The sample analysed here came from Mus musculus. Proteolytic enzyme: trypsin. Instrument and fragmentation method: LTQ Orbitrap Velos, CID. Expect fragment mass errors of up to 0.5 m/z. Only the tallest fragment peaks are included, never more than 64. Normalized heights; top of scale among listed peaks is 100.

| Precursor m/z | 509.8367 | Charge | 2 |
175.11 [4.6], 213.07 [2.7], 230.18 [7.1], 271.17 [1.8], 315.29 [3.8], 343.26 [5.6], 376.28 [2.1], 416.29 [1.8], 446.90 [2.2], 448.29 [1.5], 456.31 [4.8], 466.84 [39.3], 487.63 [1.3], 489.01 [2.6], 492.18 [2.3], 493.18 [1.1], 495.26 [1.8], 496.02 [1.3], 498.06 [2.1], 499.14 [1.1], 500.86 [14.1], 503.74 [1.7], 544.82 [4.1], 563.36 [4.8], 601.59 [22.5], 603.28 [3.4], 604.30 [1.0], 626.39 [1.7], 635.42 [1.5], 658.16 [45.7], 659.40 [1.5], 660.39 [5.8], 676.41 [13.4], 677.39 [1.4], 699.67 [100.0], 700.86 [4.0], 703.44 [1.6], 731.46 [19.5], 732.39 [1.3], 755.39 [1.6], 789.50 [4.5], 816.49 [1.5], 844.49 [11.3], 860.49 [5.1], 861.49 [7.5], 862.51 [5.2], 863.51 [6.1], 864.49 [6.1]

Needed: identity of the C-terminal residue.
Arginine (R)

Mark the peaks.
175.11: y1 +R, 563.36: y5, 676.41: y6 +L, 343.26: b1 +(tmt)-I, 456.31: b2 +L, 603.28: b3 +F, 660.39: b4 +G, 731.46: b5 +A, 844.49: b6 +L, 315.29: a1, 500.86: parent-18^2+, 604.30: b3 isotope, 677.39: y6 isotope, 732.39: b5 isotope

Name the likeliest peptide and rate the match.
1) (tmt)-ILFGALR (99%)

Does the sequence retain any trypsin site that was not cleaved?
It has none.